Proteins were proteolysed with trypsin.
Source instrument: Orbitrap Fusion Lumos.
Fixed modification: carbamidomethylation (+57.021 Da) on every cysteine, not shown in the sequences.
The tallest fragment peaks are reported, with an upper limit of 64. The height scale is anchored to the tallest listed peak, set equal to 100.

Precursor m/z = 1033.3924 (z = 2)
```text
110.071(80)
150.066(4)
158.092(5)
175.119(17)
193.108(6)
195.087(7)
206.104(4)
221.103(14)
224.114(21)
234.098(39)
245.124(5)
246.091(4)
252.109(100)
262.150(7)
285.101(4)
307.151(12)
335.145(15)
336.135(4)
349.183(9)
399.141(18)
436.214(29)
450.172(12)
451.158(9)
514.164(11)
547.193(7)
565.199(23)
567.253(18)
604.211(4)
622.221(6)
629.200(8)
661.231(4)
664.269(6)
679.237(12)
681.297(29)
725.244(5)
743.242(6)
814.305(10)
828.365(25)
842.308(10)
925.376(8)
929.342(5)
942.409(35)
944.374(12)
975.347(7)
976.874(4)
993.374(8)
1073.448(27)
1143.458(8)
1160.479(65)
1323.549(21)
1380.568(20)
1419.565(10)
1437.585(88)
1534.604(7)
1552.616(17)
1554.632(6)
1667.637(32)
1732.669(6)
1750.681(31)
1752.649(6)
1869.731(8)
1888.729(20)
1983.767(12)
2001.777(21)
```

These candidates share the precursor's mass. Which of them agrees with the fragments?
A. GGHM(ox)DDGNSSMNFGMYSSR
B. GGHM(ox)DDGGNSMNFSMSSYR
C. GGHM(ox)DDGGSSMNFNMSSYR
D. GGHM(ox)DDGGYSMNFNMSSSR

Pick D, GGHM(ox)DDGGYSMNFNMSSSR. Matches (b and y ions) = 11 for A, 11 for B, 11 for C and 19 for D.

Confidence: 99%
Ions assigned:
175.119	y1
262.150	y2
349.183	y3
436.214	y4
567.253	y5
681.297	y6
828.365	y7
942.409	y8
1073.448	y9
1160.479	y10
1323.549	y11
1380.568	y12
1437.585	y13
1552.616	y14
1667.637	y15
252.109	b3
399.141	b4
629.200	b6
743.242	b8
158.092	y1-NH3
245.124	y2-NH3
664.269	y6-NH3
925.376	y8-NH3
1143.458	y10-NH3
1419.565	y13-H2O
1534.604	y14-H2O
1750.681	y16-CH4SO
234.098	b3-H2O
335.145	b4-CH4SO
450.172	b5-CH4SO
565.199	b6-CH4SO
622.221	b7-CH4SO
679.237	b8-CH4SO
842.308	b9-CH4SO
929.342	b10-CH4SO
224.114	a3
195.087	internal-GH
246.091	internal-MN
285.101	internal-HM(ox)
110.071	imm. H